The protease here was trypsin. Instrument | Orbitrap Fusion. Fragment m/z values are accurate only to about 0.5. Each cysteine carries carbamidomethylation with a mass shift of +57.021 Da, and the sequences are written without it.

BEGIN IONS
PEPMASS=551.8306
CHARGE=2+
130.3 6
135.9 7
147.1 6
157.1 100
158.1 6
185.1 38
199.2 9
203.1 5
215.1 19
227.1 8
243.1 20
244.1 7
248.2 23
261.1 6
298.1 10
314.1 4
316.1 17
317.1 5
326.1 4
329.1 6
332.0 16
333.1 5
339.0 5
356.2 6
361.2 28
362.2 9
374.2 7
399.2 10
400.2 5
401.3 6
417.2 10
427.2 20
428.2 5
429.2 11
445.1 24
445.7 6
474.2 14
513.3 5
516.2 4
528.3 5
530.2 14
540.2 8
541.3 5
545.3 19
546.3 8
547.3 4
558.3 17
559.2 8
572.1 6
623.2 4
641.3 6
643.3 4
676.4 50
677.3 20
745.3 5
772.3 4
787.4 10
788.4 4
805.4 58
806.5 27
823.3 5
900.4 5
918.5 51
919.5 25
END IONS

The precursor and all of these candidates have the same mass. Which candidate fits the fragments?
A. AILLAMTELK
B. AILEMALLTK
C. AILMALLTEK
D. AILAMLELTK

Candidate B, AILEMALLTK.

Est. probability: 99%
Ion assignments: 147.1 is y_1; 248.2 is y_2; 361.2 is y_3; 474.2 is y_4; 545.3 is y_5; 676.4 is y_6; 805.4 is y_7; 918.5 is y_8; 185.1 is b_2; 298.1 is b_3; 427.2 is b_4; 558.3 is b_5; 528.3 is y_5-NH3; 787.4 is y_7-H2O; 900.4 is y_8-H2O; 540.2 is b_5-H2O; 157.1 is a_2; 399.2 is a_4; 530.2 is a_5; 362.2 is y_3 isotope; 428.2 is b_4 isotope; 546.3 is y_5 isotope; 559.2 is b_5 isotope; 677.3 is y_6 isotope; 806.5 is y_7 isotope; 919.5 is y_8 isotope